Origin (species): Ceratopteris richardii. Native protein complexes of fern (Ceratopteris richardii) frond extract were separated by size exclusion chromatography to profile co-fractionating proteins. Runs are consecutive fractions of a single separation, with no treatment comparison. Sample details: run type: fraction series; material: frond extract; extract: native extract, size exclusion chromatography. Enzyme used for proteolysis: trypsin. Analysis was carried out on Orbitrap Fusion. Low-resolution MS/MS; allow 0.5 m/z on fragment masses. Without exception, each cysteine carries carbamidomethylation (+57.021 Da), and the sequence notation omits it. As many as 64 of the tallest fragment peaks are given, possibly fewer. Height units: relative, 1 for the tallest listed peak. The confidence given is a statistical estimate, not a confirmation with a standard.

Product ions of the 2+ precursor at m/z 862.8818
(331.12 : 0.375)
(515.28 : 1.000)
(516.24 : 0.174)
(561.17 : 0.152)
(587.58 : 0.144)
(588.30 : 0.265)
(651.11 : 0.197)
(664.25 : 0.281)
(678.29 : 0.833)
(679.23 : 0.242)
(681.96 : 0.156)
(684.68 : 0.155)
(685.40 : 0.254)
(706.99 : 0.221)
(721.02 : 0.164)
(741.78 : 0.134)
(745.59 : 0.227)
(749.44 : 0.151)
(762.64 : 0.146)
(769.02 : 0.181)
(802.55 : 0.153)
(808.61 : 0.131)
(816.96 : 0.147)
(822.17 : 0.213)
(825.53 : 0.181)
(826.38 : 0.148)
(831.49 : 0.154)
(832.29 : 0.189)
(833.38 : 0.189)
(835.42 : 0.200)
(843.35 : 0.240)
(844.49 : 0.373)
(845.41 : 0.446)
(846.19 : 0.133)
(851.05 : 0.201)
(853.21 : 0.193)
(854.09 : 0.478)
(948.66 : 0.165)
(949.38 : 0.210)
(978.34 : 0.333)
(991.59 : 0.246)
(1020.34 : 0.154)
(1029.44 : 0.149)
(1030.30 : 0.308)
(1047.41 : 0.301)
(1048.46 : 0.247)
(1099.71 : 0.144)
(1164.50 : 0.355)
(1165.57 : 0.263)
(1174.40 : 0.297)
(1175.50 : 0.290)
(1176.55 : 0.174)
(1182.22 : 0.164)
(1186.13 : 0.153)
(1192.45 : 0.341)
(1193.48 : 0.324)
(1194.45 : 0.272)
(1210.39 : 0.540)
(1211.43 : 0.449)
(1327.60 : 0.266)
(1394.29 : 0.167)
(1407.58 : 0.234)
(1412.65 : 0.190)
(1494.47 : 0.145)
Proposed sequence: TSEDQWNWYPSPSK
Confidence: near certain, 99%
Alternative assignments: nothing close
PTMs: none
Elemental formula: C78H105N19O26
Calculated monoisotopic mass: 1723.7478 Da
Error: +0.7 ppm
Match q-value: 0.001
Protein match: Aldehyde dehydrogenase domain-containing protein (KP509_30G019200, A0A8T2R251)
Residues: 492-505
Protein's organism: Ceratopteris richardii
Neutral mass: 1723.749 Da
Residues the ladder does not order: T1-S2, D4-Q5, N7-W8, P10-S11, P12-K14
Peak assignments: y5 = 515.28, y6 = 678.29, b9 = 1210.39, parent-H2O²⁺ = 854.09, b9 13C = 1211.43, y3 = 331.12, y9 = 1164.50, b9-H2O = 1192.45, y8 = 978.34, b9-H2O 13C = 1193.48, b8-NH3 = 1030.30, b8 = 1047.41, y9 13C = 1165.57, b8 13C = 1048.46, y6 13C = 679.23, b7-H2O = 843.35, y11 = 1407.58, y12²⁺ = 769.02, y5 13C = 516.24, b5 = 561.17, b8-H2O = 1029.44